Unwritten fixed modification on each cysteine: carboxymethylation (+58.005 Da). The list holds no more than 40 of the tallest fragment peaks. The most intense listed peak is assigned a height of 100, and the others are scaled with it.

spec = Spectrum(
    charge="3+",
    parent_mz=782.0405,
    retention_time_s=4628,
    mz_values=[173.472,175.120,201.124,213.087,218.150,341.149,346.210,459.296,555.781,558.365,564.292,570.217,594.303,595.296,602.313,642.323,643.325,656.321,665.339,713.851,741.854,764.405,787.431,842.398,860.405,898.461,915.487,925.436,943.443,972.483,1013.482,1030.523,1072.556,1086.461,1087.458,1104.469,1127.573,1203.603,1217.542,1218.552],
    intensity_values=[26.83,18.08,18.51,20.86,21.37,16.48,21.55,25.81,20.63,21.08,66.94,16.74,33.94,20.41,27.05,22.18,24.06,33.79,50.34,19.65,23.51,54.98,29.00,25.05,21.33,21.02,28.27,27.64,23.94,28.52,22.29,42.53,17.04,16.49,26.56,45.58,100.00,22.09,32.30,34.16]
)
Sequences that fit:
- NYLHQWTCLPDQNDVIQAK: 99%
Mods: only the fixed ones
Matched intensity: 63%
Cleavages seen: 12 of 18
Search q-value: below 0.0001
Matched peaks:
218.150 → y2 +AK
346.210 → y3 +Q
459.296 → y4 +I
558.365 → y5 +V
787.431 → y7 +ND
915.487 → y8 +Q
1030.523 → y9 +D
1127.573 → y10 +P
564.292 → y10(2+)
656.321 → b5
842.398 → b6 +W
943.443 → b7 +T
1104.469 → b8 +C
1217.542 → b9 +L
201.124 → y2-NH3
898.461 → y8-NH3
1013.482 → y9-NH3
555.781 → y10-NH3(2+)
925.436 → b7-H2O
1086.461 → b8-H2O
213.087 → internal PD
341.149 → internal PDQ
570.217 → internal PDQND
1218.552 → b9 13C

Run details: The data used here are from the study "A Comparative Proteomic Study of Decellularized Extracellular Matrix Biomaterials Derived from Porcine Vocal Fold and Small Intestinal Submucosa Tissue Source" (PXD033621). Organism(s): Sus scrofa. The sample: material: vocal fold; treatment: decellularized. Protease for the digest: trypsin. The measurements were made on Orbitrap Fusion.